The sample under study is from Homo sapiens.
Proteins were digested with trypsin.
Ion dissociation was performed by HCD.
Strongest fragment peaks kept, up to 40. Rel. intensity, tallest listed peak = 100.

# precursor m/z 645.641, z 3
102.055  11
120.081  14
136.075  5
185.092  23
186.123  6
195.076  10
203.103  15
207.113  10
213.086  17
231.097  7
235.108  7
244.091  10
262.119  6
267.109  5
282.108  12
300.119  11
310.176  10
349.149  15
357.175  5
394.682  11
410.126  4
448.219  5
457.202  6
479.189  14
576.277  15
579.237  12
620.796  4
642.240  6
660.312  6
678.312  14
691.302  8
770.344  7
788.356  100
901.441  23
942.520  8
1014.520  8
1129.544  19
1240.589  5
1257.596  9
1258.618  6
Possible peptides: {"(ac)-STSFNVQDLLPDHEYK": "99%"}
Molecular formula: C86H127N21O30 | Theoretical neutral mass: 1933.9058 Da | Share of listed intensity explained: 84% | Source protein: Myosin light chain kinase, smooth muscle (MYLK, Q15746) | Position in protein: 1386-1401 | Species: Homo sapiens
Peaks accounted for:
y(2): 310.176
y(4): 576.277
y(5): 691.302
y(6): 788.356
y(6)^2: 394.682
y(7): 901.441
y(8): 1014.520
y(9): 1129.544
y(10): 1257.596
b(2): 231.097
b(5): 579.237
b(6): 678.312
y(6)-H2O: 770.344
y(10)-NH3: 1240.589
y(10)-NH3^2: 620.796
b(2)-H2O: 213.086
b(3)-H2O: 300.119
a(1): 102.055
a(2): 203.103
int(SF-CO): 207.113
int(SF): 235.108
int(QD): 244.091
int(FN): 262.119
int(HE): 267.109
int(SFN): 349.149
int(QDL): 357.175
int(SFNV): 448.219
int(NVQD): 457.202
int(PDHE): 479.189
immonium F: 120.081
immonium Y: 136.075